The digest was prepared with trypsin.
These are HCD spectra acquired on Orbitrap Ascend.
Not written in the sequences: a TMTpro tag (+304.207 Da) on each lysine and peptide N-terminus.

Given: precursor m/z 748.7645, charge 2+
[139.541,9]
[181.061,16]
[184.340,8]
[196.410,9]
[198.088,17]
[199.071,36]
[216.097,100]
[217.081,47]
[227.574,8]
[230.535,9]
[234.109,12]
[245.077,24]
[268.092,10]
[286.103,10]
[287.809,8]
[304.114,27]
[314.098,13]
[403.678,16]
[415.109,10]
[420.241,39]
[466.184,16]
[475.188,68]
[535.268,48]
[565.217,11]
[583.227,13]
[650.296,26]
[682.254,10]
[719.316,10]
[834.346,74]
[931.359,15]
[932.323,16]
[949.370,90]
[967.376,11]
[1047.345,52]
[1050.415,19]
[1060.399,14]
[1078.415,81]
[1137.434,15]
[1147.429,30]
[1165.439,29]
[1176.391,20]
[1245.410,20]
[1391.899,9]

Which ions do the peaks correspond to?
y2 +QS at 234.11, b1 +D at 420.24, b2 +D at 535.27, b3 +D at 650.30, b5 +S[+79.9663]D at 932.32, b6 +D at 1047.35, b7 +E at 1176.39, y2-H2O at 216.10, y2-NH3 at 217.08, y3-NH3 at 304.11, b4-H3PO4 at 719.32, b5-H3PO4 at 834.35, b6-H3PO4 at 949.37, b7-H3PO4 at 1078.42, b8-H3PO4 at 1165.44, b8-H2O at 1245.41, DE internal at 245.08

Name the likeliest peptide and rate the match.
#1 DDDS[+79.9663]DDESQS (99%)

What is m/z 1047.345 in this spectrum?
It is b6 at m/z 1047.345: the first 6 residues (DDDSDD), charge 1+.

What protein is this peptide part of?
E3 UFM1-protein ligase 1 (UFL1, O94874), residues 455 to 464.